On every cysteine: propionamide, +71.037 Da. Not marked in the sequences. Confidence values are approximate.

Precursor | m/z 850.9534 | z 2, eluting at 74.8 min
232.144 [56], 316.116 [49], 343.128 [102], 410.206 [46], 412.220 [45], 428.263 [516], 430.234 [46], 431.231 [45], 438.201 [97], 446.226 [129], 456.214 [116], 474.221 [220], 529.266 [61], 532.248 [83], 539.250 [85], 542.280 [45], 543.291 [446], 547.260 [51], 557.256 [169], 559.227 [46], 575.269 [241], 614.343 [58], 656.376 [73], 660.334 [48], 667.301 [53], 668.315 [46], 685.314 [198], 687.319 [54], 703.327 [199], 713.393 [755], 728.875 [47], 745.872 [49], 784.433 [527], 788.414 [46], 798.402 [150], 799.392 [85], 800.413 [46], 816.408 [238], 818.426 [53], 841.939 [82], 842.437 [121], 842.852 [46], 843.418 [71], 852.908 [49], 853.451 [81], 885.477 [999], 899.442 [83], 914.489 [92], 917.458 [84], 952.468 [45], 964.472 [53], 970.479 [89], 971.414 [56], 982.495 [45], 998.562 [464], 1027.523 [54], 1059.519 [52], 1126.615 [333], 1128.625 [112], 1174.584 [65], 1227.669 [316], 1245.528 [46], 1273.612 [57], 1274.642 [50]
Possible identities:
1) GDSTLTQITAGLDPVGR - almost certain
Modified residues: none; Formula: C71H121N21O27; Theoretical neutral mass: 1699.8741 Da; Mass error: +10.7 ppm; Matched intensity: 78%; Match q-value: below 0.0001; From protein: Guanine nucleotide-binding protein G(I)/G(S)/G(T) subunit beta-2 (GNB2, P62879); Location: 26-42; Taxon: Homo sapiens; Specificity: one end was not made by the enzyme; Order not fixed by the main ion series: G1-L5, P14-V15, G16-R17
Interpreted peaks: 885.477 [y9], 713.393 [y7], 784.433 [y8], 428.263 [y4], 998.562 [y10], 543.291 [y5], 1126.615 [y11], 1227.669 [y12], 575.269 [b6], 816.408 [b8], 474.221 [b5], 703.327 [b7], 685.314 [b7-H2O], 557.256 [b6-H2O], 798.402 [b8-H2O], 446.226 [a5], 842.437 [p-NH3 2+], 456.214 [b5-H2O], 343.128 [b4-H2O], 970.479 [b10-H2O], 799.392 [b8-NH3], 917.458 [b9], 899.442 [b9-H2O], 841.939 [p-H2O 2+], 656.376 [y6], 614.343 [y12 2+], 1273.612 [b13], 232.144 [y2], 1027.523 [b11-H2O], 788.414 [a8]

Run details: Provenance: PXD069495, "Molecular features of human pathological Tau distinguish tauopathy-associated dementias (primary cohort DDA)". The specimen is from Homo sapiens. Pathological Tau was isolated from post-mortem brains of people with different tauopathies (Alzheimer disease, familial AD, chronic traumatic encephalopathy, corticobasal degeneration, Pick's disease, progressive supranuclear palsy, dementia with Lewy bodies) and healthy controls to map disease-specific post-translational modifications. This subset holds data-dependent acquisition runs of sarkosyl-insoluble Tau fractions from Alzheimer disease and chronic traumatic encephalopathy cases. Recorded for this sample: material: cerebral cortex; clinical group: chronic traumatic encephalopathy; extract: sarkosyl-insoluble fraction. Enzymatic digestion was performed using trypsin. Instrument for these spectra: timsTOF Pro.